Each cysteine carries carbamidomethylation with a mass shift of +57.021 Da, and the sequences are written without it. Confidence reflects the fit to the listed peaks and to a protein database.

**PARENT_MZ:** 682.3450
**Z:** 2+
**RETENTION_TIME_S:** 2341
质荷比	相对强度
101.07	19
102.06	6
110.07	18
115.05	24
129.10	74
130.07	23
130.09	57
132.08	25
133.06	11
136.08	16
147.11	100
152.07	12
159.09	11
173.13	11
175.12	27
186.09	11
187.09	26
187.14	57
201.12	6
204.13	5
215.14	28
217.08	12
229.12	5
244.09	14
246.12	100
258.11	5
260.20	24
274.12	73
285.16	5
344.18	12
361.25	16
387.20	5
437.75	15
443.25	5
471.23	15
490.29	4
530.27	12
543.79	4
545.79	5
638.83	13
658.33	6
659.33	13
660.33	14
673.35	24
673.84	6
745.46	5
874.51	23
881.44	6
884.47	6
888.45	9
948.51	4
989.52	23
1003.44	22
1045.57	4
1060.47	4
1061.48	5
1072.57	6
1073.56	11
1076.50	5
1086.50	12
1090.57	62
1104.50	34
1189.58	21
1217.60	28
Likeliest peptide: SWTDERVETLK - firm, 99%
Calculated mass: 1362.6779 Da
Intensity explained: 71%
Bond coverage: 9 of 10
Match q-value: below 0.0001
From protein: GcrA cell cycle regulator (Pden_2043, A1B3P1)
Protein's organism: Paracoccus denitrificans
Order taken from the database: R6-V7
Ions assigned: 102.06 -> E immonium; 129.10 -> y(1)-H2O; 130.09 -> y(1)-NH3; 147.11 -> y(1); 159.09 -> W immonium; 187.14 -> int TL-CO; 201.12 -> int VE-CO; 215.14 -> int TL; 217.08 -> int TD; 229.12 -> int VE; 246.12 -> a(2); 260.20 -> y(2); 274.12 -> b(2); 344.18 -> int ETL; 361.25 -> y(3); 437.75 -> y(7)++; 490.29 -> y(4); 545.79 -> y(9)++; 638.83 -> y(10)++; 673.35 -> precursor-H2O++; 673.84 -> precursor-NH3++; 745.46 -> y(6); 874.51 -> y(7); 989.52 -> y(8); 1003.44 -> b(8); 1072.57 -> y(9)-H2O; 1073.56 -> y(9)-NH3; 1076.50 -> a(9); 1086.50 -> b(9)-H2O; 1090.57 -> y(9); 1104.50 -> b(9); 1189.58 -> a(10); 1217.60 -> b(10)

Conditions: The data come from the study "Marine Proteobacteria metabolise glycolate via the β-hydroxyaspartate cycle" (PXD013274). The sample under study is from Paracoccus denitrificans PD1222. Conditions of this sample: strain: PD1222; material: cells; time: mid-exponential phase; extract: SDS lysate, tryptic peptides (SP3). Digested with trypsin. Measurements were performed with Q Exactive as the instrument.